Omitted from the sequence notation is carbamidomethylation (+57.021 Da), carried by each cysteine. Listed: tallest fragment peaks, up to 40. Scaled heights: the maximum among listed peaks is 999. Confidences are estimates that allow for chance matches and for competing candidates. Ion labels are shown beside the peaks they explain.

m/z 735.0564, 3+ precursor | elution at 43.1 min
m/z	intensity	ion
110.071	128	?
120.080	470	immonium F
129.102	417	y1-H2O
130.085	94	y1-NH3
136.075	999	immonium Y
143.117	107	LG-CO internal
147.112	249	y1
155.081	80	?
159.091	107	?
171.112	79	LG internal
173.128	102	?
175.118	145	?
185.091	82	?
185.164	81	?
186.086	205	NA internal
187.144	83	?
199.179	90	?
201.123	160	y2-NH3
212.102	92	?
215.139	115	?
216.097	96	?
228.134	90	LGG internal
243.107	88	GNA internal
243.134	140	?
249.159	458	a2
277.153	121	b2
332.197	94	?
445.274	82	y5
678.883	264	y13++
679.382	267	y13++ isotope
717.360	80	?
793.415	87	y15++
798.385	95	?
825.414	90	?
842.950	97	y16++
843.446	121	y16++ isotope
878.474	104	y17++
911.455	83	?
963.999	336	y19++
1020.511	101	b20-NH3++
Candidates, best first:
  YLGNAVNDPERPFTAILGGAK [90%]
Modified residues: none | Molecular formula: C99H155N27O30 | Calculated monoisotopic mass: 2202.1433 Da | Error: +1.8 ppm | Explained intensity: 74% | Residues the ladder does not order: Y1-L2, G3-N4, N7-D8, P9-I16, L17-A20

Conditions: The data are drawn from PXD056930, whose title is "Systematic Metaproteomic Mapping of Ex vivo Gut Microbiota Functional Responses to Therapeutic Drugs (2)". Conditions of this sample: organism: human gut metagenome; material: feces (ex vivo cultured gut microbiota). The protease here was trypsin. The mass spectrometer used was Orbitrap Exploris 480, with HCD as the fragmentation method.